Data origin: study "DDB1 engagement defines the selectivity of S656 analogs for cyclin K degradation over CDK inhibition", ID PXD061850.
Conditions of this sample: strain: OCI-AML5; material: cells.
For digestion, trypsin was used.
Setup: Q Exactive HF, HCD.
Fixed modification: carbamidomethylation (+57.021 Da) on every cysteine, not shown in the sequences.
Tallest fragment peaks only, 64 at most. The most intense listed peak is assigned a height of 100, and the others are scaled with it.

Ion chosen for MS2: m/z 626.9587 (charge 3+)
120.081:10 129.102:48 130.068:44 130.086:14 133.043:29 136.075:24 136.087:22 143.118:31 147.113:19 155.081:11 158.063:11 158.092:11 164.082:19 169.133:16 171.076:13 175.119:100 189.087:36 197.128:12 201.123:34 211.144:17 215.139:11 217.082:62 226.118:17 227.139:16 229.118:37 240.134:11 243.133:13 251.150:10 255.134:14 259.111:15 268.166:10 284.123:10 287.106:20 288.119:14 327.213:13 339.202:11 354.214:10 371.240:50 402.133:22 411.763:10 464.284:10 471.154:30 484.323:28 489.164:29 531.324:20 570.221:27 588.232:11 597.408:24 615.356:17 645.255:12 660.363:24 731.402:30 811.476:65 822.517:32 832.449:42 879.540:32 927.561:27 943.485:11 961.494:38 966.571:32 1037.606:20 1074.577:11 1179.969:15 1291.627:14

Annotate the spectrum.
y1 +R	175.119
y4 +EVK	531.324
y5 +E	660.363
y6 +A	731.402
y7 +T	832.449
y8 +E	961.494
y9 +L	1074.577
y11 +GC	1291.627
b1 +[Delta:H(2)C(2)]-M	158.063
b2 +E	287.106
b3 +D	402.133
b4 +S	489.164
b5 +V	588.232
b6 +G	645.255
y1-NH3	158.092
y8-H2O	943.485
b4-H2O	471.154
b5-H2O	570.221
a1	130.068
a2	259.111
C(cam) immonium	133.043

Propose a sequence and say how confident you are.
1. [Delta:H(2)C(2)]-MEDSVGCLETAEEVKR - 90%

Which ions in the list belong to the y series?
y1, y4, y5, y6, y7, y8, y9 and y11.

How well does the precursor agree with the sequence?
A theoretical m/z of 626.9572 puts the error at +2.3 ppm.